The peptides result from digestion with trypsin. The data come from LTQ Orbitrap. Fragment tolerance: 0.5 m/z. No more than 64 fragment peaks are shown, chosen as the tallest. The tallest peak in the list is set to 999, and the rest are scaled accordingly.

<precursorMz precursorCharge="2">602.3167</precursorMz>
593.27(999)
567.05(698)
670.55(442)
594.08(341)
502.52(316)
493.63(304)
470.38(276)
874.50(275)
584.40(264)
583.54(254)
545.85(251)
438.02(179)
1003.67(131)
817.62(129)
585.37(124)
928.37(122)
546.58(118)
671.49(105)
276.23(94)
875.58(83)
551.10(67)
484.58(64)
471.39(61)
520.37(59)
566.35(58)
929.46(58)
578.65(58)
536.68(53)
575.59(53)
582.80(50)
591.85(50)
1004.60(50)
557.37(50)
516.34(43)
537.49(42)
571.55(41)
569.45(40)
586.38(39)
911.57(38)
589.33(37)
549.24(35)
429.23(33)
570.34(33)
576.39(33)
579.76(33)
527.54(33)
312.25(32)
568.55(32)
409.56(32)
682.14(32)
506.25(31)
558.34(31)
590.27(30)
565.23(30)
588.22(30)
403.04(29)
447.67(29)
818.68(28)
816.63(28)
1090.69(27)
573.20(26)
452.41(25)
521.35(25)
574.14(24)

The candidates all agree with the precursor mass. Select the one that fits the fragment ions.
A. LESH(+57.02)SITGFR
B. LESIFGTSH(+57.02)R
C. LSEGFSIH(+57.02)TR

Answer: C, LSEGFSIH(+57.02)TR. Matched b and y ions: 5 for A, 6 for B and 13 for C.

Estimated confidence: 0.90
Marked peaks:
* 276.23 = y2
* 312.25 = b3-H2O
* 438.02 = y7^2
* 452.41 = y3-H2O
* 470.38 = y3
* 471.39 = y3+i
* 493.63 = y8-H2O^2
* 502.52 = y8^2
* 516.34 = b5-H2O
* 545.85 = y9^2
* 566.35 = y4-NH3
* 583.54 = y4
* 593.27 = precursor-H2O^2
* 670.55 = y5
* 671.49 = y5+i
* 817.62 = y6
* 818.68 = y6+i
* 874.50 = y7
* 875.58 = y7+i
* 928.37 = b8
* 929.46 = b8+i
* 1003.67 = y8
* 1004.60 = y8+i
* 1090.69 = y9